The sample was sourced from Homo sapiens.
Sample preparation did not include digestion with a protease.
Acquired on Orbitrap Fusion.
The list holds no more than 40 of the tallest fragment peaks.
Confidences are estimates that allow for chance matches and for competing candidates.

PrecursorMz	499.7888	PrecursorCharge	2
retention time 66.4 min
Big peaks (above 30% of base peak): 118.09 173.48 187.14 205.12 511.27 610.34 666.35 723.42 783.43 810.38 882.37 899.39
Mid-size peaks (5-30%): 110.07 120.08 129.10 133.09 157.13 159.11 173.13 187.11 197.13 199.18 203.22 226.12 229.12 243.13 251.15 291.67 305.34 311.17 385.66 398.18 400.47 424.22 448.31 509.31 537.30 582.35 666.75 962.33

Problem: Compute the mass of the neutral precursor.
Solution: 997.563 Da. Working: subtract the proton mass 1.00728 from the m/z, then multiply by 2.

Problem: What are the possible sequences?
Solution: HLM[+15.9949]IVIASV
Confidence: 99%
Other contenders: n/a

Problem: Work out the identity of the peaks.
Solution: H immonium 110.07 | y1 118.09 | y2-18 187.11 | y2 205.12 | b2 251.15 | b3 398.18 | b4 511.27 | a5 582.35 | b5 610.34 | b6 723.42

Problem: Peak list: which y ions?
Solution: y1 and y2.